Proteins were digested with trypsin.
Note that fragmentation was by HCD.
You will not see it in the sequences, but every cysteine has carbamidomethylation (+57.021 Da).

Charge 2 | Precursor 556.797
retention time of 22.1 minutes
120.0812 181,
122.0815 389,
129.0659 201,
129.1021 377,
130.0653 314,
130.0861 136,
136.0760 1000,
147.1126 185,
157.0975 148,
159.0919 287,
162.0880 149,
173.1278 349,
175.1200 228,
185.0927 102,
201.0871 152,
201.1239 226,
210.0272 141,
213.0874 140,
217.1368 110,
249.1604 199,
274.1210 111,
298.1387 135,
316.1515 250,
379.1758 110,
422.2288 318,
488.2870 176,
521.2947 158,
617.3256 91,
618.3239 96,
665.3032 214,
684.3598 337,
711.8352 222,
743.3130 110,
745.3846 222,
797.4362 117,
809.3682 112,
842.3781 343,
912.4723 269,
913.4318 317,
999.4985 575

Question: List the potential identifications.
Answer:
- ISDLYVSTSK | 0.99

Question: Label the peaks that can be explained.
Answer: 129.1021 = y1-H2O, 130.0861 = y1-NH3, 136.0760 = Imm-Y, 147.1126 = y1, 173.1278 = a2, 201.1239 = b2, 298.1387 = b3-H2O, 316.1515 = b3, 422.2288 = y4, 521.2947 = y5, 684.3598 = y6, 797.4362 = y7, 912.4723 = y8, 999.4985 = y9

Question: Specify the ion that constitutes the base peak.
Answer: m/z 136.0760 is assigned as Imm-Y, that is, the immonium ion of tyrosine.